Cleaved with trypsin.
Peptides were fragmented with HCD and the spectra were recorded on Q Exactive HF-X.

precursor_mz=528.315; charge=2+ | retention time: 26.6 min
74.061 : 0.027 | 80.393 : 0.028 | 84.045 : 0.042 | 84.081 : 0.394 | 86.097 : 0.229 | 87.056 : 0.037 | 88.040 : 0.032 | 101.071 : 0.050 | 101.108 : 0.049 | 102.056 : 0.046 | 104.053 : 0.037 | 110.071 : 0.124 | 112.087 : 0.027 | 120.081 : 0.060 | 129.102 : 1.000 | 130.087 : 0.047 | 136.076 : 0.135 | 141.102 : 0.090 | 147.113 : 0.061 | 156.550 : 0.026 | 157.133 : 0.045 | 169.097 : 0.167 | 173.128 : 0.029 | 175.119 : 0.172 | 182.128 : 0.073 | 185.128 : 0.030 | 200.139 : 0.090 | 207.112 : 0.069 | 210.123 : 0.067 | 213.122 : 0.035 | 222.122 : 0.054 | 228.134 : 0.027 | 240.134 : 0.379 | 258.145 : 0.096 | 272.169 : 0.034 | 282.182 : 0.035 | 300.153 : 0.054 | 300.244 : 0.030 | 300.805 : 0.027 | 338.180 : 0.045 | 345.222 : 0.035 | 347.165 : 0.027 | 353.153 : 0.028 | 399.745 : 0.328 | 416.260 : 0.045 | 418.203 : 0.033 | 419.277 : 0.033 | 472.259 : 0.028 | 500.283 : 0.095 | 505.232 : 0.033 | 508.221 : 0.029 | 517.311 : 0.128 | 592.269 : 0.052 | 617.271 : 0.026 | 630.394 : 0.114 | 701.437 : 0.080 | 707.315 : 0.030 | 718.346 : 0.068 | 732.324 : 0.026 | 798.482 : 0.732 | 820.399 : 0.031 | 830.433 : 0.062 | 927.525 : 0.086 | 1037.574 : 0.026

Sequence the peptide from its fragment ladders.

Precursor (2+) at m/z 528.315: neutral mass 1054.615 Da.

y ladder (C-terminus first), start = water + proton (19.018):
y1 175.119: +156.101 = R
y3 345.222: +170.103 = perhaps A + V, or G + L/I (order unknown)
y4 416.260: +71.038 = A
y5 517.311: +101.051 = T
y6 630.394: +113.083 = L/I
y7 701.437: +71.043 = A
y8 798.482: +97.045 = P
y9 927.525: +129.043 = E
Beyond the last y ion, up to the whole peptide (MH+): 128.10 = K

Combined: KEPALTA[170.103 Da]R. These steps give only the mass of each gap. L = Leu or Ile.

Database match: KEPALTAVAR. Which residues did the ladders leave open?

The gap of 170.103 is VA, calculated 170.106.
The peptide's calculated mass is 1054.613 Da.

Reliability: 99%
Peak identities:
m/z 798.48: y(8)
m/z 84.08: K-NH3 immonium
m/z 240.13: b(2)-H2O
m/z 399.75: y(8)++
m/z 86.10: L/I immonium
m/z 175.12: y(1)
m/z 169.10: int. PA
m/z 517.31: y(5)
m/z 630.39: y(6)
m/z 258.15: b(2)
m/z 500.28: y(5)-NH3
m/z 141.10: int. PA-CO
m/z 927.53: y(9)
m/z 701.44: y(7)
m/z 101.11: a(1)
m/z 102.06: E immonium
m/z 157.13: int. AL-CO
m/z 416.26: y(4)
m/z 84.05: E-H2O immonium
m/z 345.22: y(3)
m/z 282.18: int. PAL
m/z 185.13: int. AL
m/z 112.09: R-NH3 immonium
m/z 74.06: T immonium